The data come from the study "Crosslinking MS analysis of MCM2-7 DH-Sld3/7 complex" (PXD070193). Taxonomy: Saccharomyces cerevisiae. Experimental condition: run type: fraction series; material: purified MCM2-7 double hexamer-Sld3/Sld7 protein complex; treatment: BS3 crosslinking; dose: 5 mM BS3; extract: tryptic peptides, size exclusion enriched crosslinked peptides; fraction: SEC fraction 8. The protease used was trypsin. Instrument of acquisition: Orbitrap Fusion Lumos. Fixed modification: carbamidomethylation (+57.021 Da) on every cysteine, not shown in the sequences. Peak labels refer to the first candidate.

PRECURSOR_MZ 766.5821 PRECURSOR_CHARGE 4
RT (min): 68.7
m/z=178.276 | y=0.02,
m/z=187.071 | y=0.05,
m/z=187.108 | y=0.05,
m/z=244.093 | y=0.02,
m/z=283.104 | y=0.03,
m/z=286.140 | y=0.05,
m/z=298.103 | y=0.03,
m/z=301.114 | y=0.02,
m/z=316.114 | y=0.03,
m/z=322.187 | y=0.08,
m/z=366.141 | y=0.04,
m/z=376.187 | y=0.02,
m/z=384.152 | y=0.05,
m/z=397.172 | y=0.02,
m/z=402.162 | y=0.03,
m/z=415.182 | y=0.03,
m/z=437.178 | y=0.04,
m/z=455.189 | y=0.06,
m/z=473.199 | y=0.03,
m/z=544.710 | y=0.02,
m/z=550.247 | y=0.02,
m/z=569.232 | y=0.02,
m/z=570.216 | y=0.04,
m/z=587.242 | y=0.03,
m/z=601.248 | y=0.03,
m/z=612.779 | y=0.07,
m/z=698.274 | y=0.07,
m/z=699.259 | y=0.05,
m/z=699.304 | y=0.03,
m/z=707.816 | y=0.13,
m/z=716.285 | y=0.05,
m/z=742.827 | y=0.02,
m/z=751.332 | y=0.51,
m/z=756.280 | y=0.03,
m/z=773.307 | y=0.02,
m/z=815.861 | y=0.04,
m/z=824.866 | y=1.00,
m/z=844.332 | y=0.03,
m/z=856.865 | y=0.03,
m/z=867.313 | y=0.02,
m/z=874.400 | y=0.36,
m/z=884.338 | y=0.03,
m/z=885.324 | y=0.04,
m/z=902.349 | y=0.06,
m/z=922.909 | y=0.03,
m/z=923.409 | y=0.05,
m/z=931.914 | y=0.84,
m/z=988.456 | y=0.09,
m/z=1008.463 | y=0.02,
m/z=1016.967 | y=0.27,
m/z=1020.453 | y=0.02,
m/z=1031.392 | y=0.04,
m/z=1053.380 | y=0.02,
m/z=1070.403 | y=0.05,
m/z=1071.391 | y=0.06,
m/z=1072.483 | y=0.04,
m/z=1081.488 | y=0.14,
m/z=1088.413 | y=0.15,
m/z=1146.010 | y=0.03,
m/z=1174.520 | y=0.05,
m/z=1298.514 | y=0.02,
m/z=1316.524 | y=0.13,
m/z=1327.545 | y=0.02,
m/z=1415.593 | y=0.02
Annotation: 824.866 y12++; 931.914 y14++; 751.332 y11++; 874.400 y13++; 1016.967 y16++; 1088.413 b11; 1081.488 y17++; 1316.524 b13; 707.816 y10++; 988.456 y15++; 322.187 y2; 612.779 y9++; 698.274 b7-H2O; 902.349 b9; 1071.391 b11-NH3; 455.189 b5-H2O; 716.285 b7; 384.152 b4-H2O; 187.071 b2; 1174.520 y19++; 923.409 y14-NH3++; 1070.403 b11-H2O; 699.259 b7-NH3; 286.140 internal-GLD; 885.324 b9-NH3; 1031.392 b10; 815.861 y12-H2O++; 1072.483 y17-H2O++; 570.216 b6-NH3; 473.199 b5; 587.242 b6; 699.304 y10-NH3++; 884.338 b9-H2O; 415.182 internal-EGLD; 922.909 y14-H2O++; 402.162 b4; 283.104 b3-H2O; 1146.010 y18++; 756.280 b8-NH3; 298.103 internal-EGE-H2O; 316.114 internal-EGE; 301.114 b3; 1008.463 y16-NH3++; 244.093 internal-NE; 773.307 b8; 1415.593 b14; 569.232 b6-H2O; 550.247 y12+++; 1298.514 b13-H2O
Match: EGNTANEGEEGLDVFSW[+3.9949]TEEEEREFR (0.90)
PTMs: oxidation to kynurenine on W17
Molecular formula: C128H187N35O53
Precursor mass error: -0.7 ppm
Source protein: DNA replication licensing factor MCM2 (MCM2, P29469)
Protein's organism: Saccharomyces cerevisiae
Precursor neutral mass: 3062.299 Da
Residues whose order the peaks leave open: E1-G2, T18-E24, F25-R26